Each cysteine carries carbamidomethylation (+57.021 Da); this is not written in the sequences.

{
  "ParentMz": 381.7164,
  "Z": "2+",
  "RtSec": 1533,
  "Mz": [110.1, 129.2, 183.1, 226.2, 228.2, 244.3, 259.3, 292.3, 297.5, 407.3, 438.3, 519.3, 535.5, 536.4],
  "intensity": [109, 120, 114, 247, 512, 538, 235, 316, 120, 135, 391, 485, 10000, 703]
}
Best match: GGLPGHPK (high)
Mods: none
Monoisotopic mass: 761.4184 Da
Precursor error: -0.2 ppm
Matched intensity: 93%
Bond coverage: 3 of 7
Organism: Bdellovibrio bacteriovorus
Neutral mass: 761.418 Da
Order not fixed by the main ion series: G1-L3, G5-H6, P7-K8
Assigned peaks: 110.1 (immonium H), 129.2 (y1-H2O), 226.2 (y2-H2O), 228.2 (b3), 244.3 (y2), 438.3 (y4), 519.3 (b6), 535.5 (y5), 536.4 (y5 isotope)

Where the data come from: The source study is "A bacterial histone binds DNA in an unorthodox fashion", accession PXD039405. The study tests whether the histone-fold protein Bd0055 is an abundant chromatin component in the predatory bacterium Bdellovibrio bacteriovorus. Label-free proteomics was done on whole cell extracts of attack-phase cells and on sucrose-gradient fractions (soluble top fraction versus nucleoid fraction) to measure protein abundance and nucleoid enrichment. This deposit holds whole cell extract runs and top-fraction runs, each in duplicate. Conditions of this sample: organism: Bdellovibrio bacteriovorus; material: cells; extract: sucrose gradient top fraction (soluble cytosolic proteins); method: LTQ Orbitrap Velos, CID, 120 min stepped gradient. For digestion, trypsin was used. Precursors were fragmented using CID. Low-resolution MS/MS; allow 0.5 m/z on fragment masses.